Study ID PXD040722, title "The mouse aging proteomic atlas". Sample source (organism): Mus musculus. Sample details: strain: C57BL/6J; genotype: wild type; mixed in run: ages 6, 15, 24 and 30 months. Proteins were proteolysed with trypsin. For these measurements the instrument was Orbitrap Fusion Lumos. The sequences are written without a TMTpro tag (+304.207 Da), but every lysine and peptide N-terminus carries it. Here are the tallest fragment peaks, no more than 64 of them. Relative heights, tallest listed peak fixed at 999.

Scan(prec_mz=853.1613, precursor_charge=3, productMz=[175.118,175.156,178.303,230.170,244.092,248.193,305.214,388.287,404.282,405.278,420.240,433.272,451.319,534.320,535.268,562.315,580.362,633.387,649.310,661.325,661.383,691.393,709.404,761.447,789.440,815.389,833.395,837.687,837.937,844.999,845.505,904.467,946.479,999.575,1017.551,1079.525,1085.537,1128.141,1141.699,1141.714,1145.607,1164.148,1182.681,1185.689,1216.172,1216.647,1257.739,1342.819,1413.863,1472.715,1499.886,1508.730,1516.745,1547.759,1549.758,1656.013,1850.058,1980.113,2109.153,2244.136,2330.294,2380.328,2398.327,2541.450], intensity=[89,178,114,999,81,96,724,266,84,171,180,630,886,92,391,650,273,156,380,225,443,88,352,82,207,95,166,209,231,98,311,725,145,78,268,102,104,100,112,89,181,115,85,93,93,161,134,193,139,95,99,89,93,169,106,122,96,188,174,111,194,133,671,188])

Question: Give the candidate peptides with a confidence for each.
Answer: QEVQDLQASLKEEK
Confidence in the match: 0.99

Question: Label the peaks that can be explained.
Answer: 305.214 is cleaved tag, 405.278 is a1, 433.272 is b1, 451.319 is y1, 534.320 is a2, 562.315 is b2, 580.362 is y2, 633.387 is a3, 661.383 is b3, 691.393 is y3-H2O, 709.404 is y3, 761.447 is a4, 789.440 is b4, 904.467 is b5, 1017.551 is b6, 1141.714 is y4, 1145.607 is b7, 1216.647 is b8

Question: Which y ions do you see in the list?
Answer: y1, y2, y3 and y4.

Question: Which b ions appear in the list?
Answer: b1, b2, b3, b4, b5, b6, b7 and b8.

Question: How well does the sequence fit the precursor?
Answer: Compared with the calculated m/z (853.1600), the error amounts to +1.6 ppm.